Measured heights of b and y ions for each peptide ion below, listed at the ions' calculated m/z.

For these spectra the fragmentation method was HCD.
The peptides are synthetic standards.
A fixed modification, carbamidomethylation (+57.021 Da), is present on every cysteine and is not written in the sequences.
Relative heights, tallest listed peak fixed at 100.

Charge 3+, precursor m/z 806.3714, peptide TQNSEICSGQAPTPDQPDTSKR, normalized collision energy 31
175.119 17 y1
230.114 22 b2
303.214 4 y2
344.156 13 b3
352.190 16 y6 2+
390.246 5 y3
416.220 6 y7 2+
431.188 8 b4
473.733 3 y8 2+
491.294 27 y4
522.259 100 y9 2+
560.231 8 b5
572.783 8 y10 2+
606.321 6 y5
621.310 45 y11 2+
656.828 23 y12 2+
673.315 7 b6
703.373 68 y6
749.368 9 y14 2+
792.884 17 y15 2+
831.432 38 y7
872.900 38 y16 2+
929.442 28 y17 2+
946.459 9 y8
977.399 2 b9
993.963 12 y18 2+
1037.479 20 y19 2+
1043.512 66 y9
1094.500 12 y20 2+
1105.458 2 b10
1144.559 9 y10
1176.495 4 b11
1241.612 71 y11
1312.649 16 y12
1497.729 2 y14
1584.761 2 y15

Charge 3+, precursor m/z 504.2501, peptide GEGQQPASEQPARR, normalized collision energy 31
175.119 4 y1
187.071 14 b2
244.093 2 b3
372.151 6 b4
422.225 3 y7 2+
506.270 100 y9 2+
570.299 31 y10 2+
634.329 5 y11 2+
662.839 53 y12 2+

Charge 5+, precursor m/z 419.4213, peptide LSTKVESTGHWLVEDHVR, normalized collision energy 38
175.119 64 y1
201.123 28 b2
206.127 23 y3 2+
263.640 12 y4 2+
274.187 35 y2
411.246 100 y3
450.230 4 y11 3+
526.273 42 y4
527.277 5 y8 2+
595.807 4 y9 2+
655.316 54 y5
754.384 55 y6
867.468 57 y7
910.452 4 b16 2+
1053.548 38 y8

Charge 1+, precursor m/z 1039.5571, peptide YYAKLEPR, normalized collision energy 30
175.119 5 y1
272.172 100 y2
327.134 4 b2
398.171 3 b3
514.298 5 y4
526.266 6 b4
639.350 9 b5
642.393 4 y5
768.393 32 b6

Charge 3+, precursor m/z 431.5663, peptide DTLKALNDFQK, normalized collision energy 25
147.113 18 y1
211.624 2 y3 2+
217.082 35 b2
269.137 3 y4 2+
275.171 10 y2
326.158 4 y5 2+
330.166 2 b3
422.240 26 y3
458.261 6 b4
482.267 62 y8 2+
529.298 24 b5
537.267 40 y4
538.809 100 y9 2+
589.332 11 y10 2+
642.382 13 b6
651.310 33 y5
764.394 11 y6
835.431 54 y7
871.452 5 b8
963.526 4 y8

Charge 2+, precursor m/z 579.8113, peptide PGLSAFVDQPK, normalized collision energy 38
147.113 36 y1
155.081 100 b2
244.166 59 y2
268.166 21 b3
355.198 32 b4
372.224 8 y3
426.235 6 b5
487.251 16 y4
573.303 5 b6
586.320 11 y5
733.388 17 y6
804.425 17 y7
891.457 23 y8
1004.541 8 y9
1061.563 17 y10

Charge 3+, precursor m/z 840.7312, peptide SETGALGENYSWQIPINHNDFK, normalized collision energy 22
217.082 19 b2
294.181 4 y2
318.130 11 b3
446.188 13 b5
492.749 19 y8 2+
559.272 17 b6
660.310 3 y5
749.875 3 y12 2+
774.353 4 y6
831.407 15 y13 2+
888.429 10 y14 2+
952.950 12 y15 2+
981.461 100 y16 2+
984.490 28 y8
1038.003 49 y17 2+
1102.032 30 y19 2+
1152.556 29 y20 2+

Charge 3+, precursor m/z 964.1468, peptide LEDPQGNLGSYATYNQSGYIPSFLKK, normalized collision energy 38
147.113 8 y1
243.134 22 b2
275.208 26 y2
358.161 19 b3
388.292 15 y3
455.214 2 b4
535.360 10 y4
583.272 4 b5
622.392 6 y5
640.294 3 b6
719.445 100 y6
754.337 6 b7
832.529 12 y7
867.421 4 b8
924.442 1 b9
995.592 3 y8
1011.474 3 b10
1052.614 11 y9
1139.646 13 y10
1381.747 4 y12
1544.811 2 y13
1645.858 2 y14

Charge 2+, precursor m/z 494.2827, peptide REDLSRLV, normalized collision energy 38
118.086 29 y1
231.170 18 y2
286.151 13 b2
301.151 2 b5 2+
379.201 71 b6 2+
387.271 5 y3
401.178 100 b3
435.743 15 b7 2+
474.303 12 y4
514.262 45 b4
587.388 72 y5
601.294 37 b5
702.414 32 y6
831.457 28 y7

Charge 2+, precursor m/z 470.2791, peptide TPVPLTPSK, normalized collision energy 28
147.113 13 y1
199.108 24 b2
298.176 29 b3
321.695 19 y6 2+
331.198 11 y3
371.229 8 y7 2+
419.755 13 y8 2+
432.245 3 y4
545.329 5 y5
642.382 100 y6
741.451 16 y7